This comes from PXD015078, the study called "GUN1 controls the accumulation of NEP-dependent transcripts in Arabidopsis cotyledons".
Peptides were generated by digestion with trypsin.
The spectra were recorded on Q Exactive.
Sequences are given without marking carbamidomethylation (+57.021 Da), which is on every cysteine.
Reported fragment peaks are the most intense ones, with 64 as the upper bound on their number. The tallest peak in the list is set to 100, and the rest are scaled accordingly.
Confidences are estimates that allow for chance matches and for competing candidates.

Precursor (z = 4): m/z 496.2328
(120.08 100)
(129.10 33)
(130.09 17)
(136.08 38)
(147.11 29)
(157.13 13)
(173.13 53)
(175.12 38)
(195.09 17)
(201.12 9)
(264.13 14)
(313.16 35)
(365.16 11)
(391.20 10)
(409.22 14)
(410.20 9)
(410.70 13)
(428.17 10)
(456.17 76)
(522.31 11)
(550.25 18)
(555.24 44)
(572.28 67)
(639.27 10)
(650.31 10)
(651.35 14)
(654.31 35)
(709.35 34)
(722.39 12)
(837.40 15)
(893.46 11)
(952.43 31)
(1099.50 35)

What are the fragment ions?
imm F 120.08
imm Y 136.08
int. SI-CO 173.13
y1 175.12
b2 195.09
int. SI 201.12
y6-H2O(2+) 410.20
y6-NH3(2+) 410.70
a4 428.17
b4 456.17
y8(2+) 550.25
b5 555.24
y4 572.28
y10(2+) 650.31
y5 709.35
y6 837.40
y7 952.43
y8 1099.50

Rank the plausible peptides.
HGTCVQSIFDQHSYFR
Match probability: 0.99
Alternatives: nothing close

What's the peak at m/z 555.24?
The peak at m/z 555.24 is b5: the first 5 residues (HGTCV), charge 1+.

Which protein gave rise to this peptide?
F7A19.31 protein (F7A19.31, Q9XI65), residues 122 to 137 (not unique: other genes encoding it, 3).

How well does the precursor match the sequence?
The computed m/z is 496.2298; the error is therefore +6.1 ppm.

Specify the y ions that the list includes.
y1, y4, y5, y6, y7, y8 and y10.